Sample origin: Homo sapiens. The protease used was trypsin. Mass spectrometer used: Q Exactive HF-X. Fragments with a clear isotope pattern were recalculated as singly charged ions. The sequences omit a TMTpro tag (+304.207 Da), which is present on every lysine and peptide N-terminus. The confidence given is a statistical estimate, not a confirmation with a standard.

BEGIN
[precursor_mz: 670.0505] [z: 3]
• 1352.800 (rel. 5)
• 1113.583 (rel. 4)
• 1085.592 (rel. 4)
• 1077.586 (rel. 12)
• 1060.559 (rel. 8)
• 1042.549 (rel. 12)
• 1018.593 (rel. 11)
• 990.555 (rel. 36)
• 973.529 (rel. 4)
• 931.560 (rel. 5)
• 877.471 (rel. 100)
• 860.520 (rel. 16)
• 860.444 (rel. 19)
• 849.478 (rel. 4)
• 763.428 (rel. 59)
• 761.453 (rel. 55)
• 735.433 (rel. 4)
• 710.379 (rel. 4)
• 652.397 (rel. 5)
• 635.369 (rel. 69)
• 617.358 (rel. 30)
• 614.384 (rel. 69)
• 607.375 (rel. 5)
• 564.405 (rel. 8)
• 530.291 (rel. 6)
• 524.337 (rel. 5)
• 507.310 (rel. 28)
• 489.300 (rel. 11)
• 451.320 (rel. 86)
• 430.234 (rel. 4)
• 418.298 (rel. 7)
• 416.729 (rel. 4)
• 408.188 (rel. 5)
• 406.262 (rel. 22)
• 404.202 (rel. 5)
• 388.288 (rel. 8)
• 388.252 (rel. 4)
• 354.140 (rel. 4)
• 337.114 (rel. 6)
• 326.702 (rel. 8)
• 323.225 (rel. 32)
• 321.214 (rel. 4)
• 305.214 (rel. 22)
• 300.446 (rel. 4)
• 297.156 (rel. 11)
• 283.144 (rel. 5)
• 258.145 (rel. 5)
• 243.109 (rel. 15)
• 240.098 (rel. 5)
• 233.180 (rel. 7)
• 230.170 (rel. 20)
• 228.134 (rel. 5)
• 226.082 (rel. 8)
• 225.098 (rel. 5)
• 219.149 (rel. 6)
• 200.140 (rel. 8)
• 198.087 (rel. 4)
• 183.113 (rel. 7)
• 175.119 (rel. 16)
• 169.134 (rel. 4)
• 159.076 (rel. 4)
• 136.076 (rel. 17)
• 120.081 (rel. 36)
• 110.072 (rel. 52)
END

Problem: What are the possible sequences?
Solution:
1. TTQQNISAVFYK (prob. 99%)

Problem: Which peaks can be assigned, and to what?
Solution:
120.081 imm(F)
136.076 imm(Y)
159.076 internal SA
200.140 internal NI-CO
228.134 internal NI
243.109 internal QN
258.145 internal SAV
305.214 intact tag
406.262 b1
451.320 y1
489.300 b2-H2O
507.310 b2
607.375 a3
614.384 y2
617.358 b3-H2O
635.369 b3
735.433 a4
761.453 y3
763.428 b4
849.478 a5
860.444 b5-NH3
860.520 y4
877.471 b5
931.560 y5
973.529 b6-NH3
990.555 b6
1018.593 y6
1060.559 b7-NH3
1077.586 b7

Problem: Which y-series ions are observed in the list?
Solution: y1, y2, y3, y4, y5 and y6.

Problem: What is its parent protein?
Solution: Nebulette (NEBL, O76041), residues 585 to 596.